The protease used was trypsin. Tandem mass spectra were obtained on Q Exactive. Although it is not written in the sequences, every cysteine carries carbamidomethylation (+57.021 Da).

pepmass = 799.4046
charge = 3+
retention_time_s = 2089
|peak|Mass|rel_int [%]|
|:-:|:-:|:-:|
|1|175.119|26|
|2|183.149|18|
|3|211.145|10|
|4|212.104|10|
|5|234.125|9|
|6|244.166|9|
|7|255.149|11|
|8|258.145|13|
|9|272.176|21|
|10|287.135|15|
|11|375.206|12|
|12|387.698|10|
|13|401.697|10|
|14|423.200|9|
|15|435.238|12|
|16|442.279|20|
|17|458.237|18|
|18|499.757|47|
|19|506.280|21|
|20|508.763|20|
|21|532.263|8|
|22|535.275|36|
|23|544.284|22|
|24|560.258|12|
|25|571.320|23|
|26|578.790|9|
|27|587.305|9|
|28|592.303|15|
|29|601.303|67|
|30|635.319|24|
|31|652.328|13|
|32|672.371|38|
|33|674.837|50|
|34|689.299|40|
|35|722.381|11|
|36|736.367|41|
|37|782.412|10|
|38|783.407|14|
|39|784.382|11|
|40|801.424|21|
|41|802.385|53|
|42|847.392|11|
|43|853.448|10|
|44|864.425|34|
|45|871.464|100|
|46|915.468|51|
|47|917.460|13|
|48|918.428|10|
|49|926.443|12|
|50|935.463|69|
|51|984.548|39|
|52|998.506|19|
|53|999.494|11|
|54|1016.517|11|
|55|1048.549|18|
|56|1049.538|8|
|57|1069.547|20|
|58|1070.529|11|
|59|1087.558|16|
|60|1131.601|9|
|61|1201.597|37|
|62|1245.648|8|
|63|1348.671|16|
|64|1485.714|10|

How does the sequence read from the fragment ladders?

For the precursor at m/z 799.4046 in charge state 3+, the neutral mass is 2395.192 Da.

Start at 19.018 (water plus a proton) and follow the y series from the C-terminus:
y1 175.119: +156.101 = R
y3 435.238: +260.119 = a mass that would fit L/I + M(+15.99), or P + Y
y4 506.280: +71.042 = A
y5 635.319: +129.039 = E
y6 736.367: +101.048 = T
y7 864.425: +128.058 = Q
y8 935.463: +71.038 = A
y9 1048.549: +113.086 = L/I
What remains between the final y ion and the whole peptide (MH+)? 1347.65 = a gap, left open

Stepping through the b ions from the N-terminus, beginning from a proton (1.007):
b? 423.200: +422.193 = a gap, left open
b? 560.258: +137.058 = H
b? 689.299: +129.041 = E
b? 802.385: +113.086 = L/I
b? 915.468: +113.083 = L/I
b? 1016.517: +101.049 = T
b? 1087.558: +71.041 = A
b? 1201.597: +114.039 = N
b? 1348.671: +147.074 = F

These singly charged ions give only part of the sequence: <422.193>HELLTANFLAQTEA<260.119>R. Mass does not tell L from I, so L stands for either.

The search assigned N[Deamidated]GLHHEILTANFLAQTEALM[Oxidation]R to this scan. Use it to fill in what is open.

- N[Deamidated]GLH: calculated 422.191, observed 422.193
- LM[Oxidation]: calculated 260.119, observed 260.119
The peptide's calculated mass is 2395.195 Da.

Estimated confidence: fairly confident
Ions assigned: 175.119 = y1, 435.238 = y3, 506.280 = y4, 635.319 = y5, 736.367 = y6, 864.425 = y7, 935.463 = y8, 1048.549 = y9, 423.200 = b4, 212.104 = b4^2, 560.258 = b5, 689.299 = b6, 802.385 = b7, 401.697 = b7^2, 915.468 = b8, 458.237 = b8^2, 1016.517 = b9, 508.763 = b9^2, 1087.558 = b10, 544.284 = b10^2, 1201.597 = b11, 601.303 = b11^2, 1348.671 = b12, 674.837 = b12^2, 442.279 = y4-64, 571.320 = y5-64, 672.371 = y6-64, 847.392 = y7-17, 871.464 = y8-64, 917.460 = y8-18, 918.428 = y8-17, 984.548 = y9-64, 784.382 = b7-18, 998.506 = b9-18, 999.494 = b9-17, 499.757 = b9-18^2, 1069.547 = b10-18, 1070.529 = b10-17, 535.275 = b10-18^2, 592.303 = b11-18^2, 722.381 = b13-18^2, 258.145 = a3, 532.263 = a5, 287.135 = internal-TAN, 375.206 = internal-NFL